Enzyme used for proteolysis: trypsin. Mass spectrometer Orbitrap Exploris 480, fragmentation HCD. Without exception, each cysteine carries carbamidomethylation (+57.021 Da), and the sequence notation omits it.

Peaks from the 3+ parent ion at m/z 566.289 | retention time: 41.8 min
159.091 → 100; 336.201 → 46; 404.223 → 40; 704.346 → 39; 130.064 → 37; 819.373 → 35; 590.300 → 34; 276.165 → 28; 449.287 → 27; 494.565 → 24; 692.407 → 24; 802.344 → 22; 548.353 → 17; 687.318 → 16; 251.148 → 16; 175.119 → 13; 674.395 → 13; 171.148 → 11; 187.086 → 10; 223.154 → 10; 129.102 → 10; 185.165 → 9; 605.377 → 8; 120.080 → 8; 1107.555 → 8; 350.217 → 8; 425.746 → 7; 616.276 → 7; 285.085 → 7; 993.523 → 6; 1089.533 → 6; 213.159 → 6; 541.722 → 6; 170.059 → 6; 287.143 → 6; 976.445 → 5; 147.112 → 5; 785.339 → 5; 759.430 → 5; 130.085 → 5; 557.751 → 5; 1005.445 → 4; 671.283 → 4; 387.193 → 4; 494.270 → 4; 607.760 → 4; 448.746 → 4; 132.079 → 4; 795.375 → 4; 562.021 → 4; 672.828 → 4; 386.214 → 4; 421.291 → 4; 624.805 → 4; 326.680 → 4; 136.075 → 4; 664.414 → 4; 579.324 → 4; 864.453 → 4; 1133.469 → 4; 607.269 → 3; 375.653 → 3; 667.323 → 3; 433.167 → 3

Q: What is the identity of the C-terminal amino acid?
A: That is arginine (R).

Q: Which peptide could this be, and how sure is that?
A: {"VVHIVGSWDNWQTR": "99%"}

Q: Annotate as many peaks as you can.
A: 159.09 imm(W), 171.15 a_2, 175.12 y_1, 185.17 int(IV-CO), 213.16 int(IV), 223.15 int(HI-CO), 251.15 int(HI), 276.17 y_2, 287.14 y_4-NH3++, 336.20 b_3, 350.22 int(VHI), 386.21 y_3-H2O, 387.19 y_3-NH3, 404.22 y_3, 421.29 a_4, 449.29 b_4, 548.35 b_5, 590.30 y_4, 605.38 b_6, 616.28 y_10-NH3++, 664.41 a_7, 672.83 y_11-NH3++, 674.40 b_7-H2O, 687.32 y_5-NH3, 692.41 b_7, 704.35 y_5, 802.34 y_6-NH3, 819.37 y_6, 993.52 b_9, 1005.45 y_7, 1089.53 b_10-H2O, 1107.56 b_10

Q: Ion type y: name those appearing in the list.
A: y1, y2, y3, y4, y5, y6 and y7.

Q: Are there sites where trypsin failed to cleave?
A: None were missed.